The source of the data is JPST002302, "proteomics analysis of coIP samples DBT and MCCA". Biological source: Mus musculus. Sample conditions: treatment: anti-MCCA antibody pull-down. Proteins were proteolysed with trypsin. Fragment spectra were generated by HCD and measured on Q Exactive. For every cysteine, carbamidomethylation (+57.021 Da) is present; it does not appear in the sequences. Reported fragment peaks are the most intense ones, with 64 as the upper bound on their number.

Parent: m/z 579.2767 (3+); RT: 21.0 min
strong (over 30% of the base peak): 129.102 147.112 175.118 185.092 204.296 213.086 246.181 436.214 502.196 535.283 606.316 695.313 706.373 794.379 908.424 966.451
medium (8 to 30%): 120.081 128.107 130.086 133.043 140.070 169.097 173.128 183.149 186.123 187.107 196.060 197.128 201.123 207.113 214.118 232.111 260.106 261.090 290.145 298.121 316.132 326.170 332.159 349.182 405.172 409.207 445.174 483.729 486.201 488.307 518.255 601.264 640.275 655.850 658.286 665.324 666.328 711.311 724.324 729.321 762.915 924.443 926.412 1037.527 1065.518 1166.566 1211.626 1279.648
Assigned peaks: 175.118 y_1 +R | 349.182 y_3 +SS | 436.214 y_4 +S | 535.283 y_5 +V | 695.313 y_6 +C | 794.379 y_7 +V | 908.424 y_8 +N | 316.132 b_2 +(ac)-LC | 445.174 b_3 +E | 502.196 b_4 +G | 601.264 b_5 +V | 658.286 b_6 +G | 729.321 b_7 +A | 332.159 y_3-NH3 | 518.255 y_5-NH3 | 298.121 b_2-H2O | 640.275 b_6-H2O | 711.311 b_7-H2O | 128.107 a_1 | 214.118 internal GVG | 133.043 Imm-C(cam)
Hits:
* (ac)-LCEGVGAVNVCVSSSR, probability 0.90
Modified residues: acetylation on the N-terminus | Molecular formula: C69H118N22O26S2 | Share of listed intensity explained: 38%